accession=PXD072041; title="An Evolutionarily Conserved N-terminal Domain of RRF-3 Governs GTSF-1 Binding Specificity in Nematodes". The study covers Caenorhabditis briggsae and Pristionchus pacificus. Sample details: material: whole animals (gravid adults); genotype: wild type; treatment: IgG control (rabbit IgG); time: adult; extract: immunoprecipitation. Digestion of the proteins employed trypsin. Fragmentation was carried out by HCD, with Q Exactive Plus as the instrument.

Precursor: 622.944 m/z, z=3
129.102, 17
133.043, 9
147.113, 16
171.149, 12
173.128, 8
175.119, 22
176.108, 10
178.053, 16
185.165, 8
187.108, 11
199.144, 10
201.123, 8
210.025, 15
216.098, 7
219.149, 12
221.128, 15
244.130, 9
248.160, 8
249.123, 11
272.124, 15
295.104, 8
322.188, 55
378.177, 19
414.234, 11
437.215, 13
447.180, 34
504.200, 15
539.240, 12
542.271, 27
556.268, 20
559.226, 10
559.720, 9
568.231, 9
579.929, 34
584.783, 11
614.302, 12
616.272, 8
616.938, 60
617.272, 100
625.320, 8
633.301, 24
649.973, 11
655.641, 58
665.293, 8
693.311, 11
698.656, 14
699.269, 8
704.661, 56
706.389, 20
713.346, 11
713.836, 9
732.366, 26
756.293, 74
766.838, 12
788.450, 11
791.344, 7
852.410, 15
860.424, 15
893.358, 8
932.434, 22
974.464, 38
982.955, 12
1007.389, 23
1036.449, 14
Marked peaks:
175.119  y1
539.240  y4
699.269  y5
756.293  y6
893.358  y7
447.180  y7 2+
1007.389  y9
504.200  y9 2+
568.231  y10 2+
791.344  y14 2+
579.929  y15 3+
633.301  b5
732.366  b6
860.424  b7
974.464  b9
556.268  b10 2+
584.783  b11 2+
693.311  b13 2+
766.838  b14 2+
559.720  y10-NH3 2+
616.272  b5-NH3
616.938  prec-H2O 3+
617.272  prec-NH3 3+
133.043  imm C(cam)
Top candidate: EREAFVQGGHGC[Carbamidomethyl]GFC[Carbamidomethyl]R
Chance of being right: 0.99
Mods: carbamidomethylation on C12 and carbamidomethylation on C15
Chemical formula: C77H115N27O24S2
Calculated monoisotopic mass: 1865.8050 Da
Matched intensity: 48%
Cleavages seen: 12 of 15
Source protein: Uncharacterized protein (WBGene00104946, A0A8R1YFW3)
Location: 91-106
Organism: Pristionchus pacificus
Precursor neutral mass: 1865.810 Da